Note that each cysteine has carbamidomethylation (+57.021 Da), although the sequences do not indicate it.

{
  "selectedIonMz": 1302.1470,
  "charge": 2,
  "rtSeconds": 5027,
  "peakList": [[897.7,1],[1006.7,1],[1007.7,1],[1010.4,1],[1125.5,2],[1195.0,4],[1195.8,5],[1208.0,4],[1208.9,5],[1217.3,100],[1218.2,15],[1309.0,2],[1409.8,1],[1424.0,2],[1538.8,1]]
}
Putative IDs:
* AVPPNNSNAAEDDLPTVELQ[+0.9840]GVVPR	25%
* AVPPNN[+0.9840]SNAAEDDLPTVELQGVVPR	5%
* AVPPNNSN[+0.9840]AAEDDLPTVELQGVVPR	5%
* AVPPN[+0.9840]NSNAAEDDLPTVELQGVVPR	5%
The fragments leave the site open.
Neutral mass: 2602.279 Da
Peak labels (first sequence):
1195.8	y11
1217.3	y23++

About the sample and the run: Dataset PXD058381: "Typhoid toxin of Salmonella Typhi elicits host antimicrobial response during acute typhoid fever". The sample material stems from Homo sapiens. Digestion protease: trypsin. The measurements used LTQ Orbitrap Elite as the mass spectrometer and CID for fragmentation. The fragment scans are low resolution (about ±0.5 m/z).